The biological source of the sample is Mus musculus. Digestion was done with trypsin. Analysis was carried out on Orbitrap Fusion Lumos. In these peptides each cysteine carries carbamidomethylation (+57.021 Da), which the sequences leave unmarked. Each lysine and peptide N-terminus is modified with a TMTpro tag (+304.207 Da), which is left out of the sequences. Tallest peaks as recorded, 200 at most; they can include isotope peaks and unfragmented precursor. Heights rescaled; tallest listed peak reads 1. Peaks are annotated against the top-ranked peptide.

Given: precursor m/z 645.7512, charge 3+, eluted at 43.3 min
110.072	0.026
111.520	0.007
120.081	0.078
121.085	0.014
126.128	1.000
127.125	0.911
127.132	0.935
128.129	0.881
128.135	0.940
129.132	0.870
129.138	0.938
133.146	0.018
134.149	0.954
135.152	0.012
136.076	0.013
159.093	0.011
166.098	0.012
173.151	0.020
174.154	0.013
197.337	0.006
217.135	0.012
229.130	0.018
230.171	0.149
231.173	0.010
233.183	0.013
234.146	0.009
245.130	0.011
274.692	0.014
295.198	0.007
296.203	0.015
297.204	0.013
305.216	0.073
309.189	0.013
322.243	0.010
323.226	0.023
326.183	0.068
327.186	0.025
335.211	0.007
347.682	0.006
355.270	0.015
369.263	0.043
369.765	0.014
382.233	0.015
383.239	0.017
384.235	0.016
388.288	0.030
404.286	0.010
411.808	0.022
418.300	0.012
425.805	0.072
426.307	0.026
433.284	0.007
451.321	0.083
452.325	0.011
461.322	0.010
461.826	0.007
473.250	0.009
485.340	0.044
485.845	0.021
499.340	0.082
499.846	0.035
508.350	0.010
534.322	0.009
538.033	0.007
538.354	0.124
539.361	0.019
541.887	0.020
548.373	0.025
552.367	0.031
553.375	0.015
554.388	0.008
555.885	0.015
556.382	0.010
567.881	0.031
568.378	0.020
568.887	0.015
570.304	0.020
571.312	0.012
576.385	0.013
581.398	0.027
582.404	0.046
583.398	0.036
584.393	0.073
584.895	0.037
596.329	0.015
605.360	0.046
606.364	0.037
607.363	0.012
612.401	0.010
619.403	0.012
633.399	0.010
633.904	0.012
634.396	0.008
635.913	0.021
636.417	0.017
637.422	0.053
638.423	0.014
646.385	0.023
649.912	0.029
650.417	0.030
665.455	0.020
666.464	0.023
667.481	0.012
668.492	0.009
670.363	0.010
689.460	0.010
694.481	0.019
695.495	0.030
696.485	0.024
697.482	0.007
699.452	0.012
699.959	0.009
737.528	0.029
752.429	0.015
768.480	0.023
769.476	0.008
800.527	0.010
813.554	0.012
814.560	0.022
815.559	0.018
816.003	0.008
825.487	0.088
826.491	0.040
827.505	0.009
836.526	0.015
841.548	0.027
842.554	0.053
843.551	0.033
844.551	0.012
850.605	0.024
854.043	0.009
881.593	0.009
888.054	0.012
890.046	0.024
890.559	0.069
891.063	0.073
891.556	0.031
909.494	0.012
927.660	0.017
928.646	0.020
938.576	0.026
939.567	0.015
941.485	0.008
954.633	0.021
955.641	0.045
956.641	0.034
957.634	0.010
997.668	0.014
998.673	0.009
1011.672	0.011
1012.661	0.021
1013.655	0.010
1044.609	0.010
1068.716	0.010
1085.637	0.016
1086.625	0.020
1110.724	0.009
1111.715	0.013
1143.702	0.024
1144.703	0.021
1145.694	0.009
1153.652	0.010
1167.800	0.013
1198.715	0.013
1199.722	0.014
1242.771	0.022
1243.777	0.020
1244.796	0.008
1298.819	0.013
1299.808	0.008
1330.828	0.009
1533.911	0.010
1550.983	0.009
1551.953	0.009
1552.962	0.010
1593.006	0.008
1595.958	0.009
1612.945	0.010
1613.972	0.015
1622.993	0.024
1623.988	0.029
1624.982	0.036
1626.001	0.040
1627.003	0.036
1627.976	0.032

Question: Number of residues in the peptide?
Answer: It has 9 residues.

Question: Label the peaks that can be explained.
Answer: 126.128 [tag reporter], 134.149 [tag reporter], 128.135 [tag reporter], 129.138 [tag reporter], 127.132 [tag reporter], 127.125 [tag reporter], 128.129 [tag reporter], 129.132 [tag reporter], 538.354 [y2], 825.487 [y5], 451.321 [y1], 499.340 [b3²⁺], 120.081 [Imm-F], 305.216 [cleaved tag], 584.393 [b5²⁺], 425.805 [b2²⁺], 637.422 [y3], 369.263 [b1²⁺], 826.491 [y5 isotope], 584.895 [b5²⁺ isotope], 499.846 [b3²⁺ isotope], 650.417 [b6²⁺ isotope], 649.912 [b6²⁺], 938.576 [y6], 426.307 [b2²⁺ isotope], 850.605 [b2], 539.361 [y2 isotope], 133.146 [tag reporter], 1085.637 [y7], 555.885 [b4²⁺], 638.423 [y3 isotope], 369.765 [b1²⁺ isotope], 1199.722 [y8 isotope], 121.085 [Imm-F isotope], 997.668 [b3], 1298.819 [b6], 1198.715 [y8], 699.452 [b7²⁺], 135.152 [tag reporter], 452.325 [y1 isotope], 556.382 [b4²⁺ isotope], 699.959 [b7²⁺ isotope], 534.322 [y7-H2O²⁺], 998.673 [b3 isotope]

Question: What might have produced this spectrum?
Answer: KLFIGMVSK, high, 99%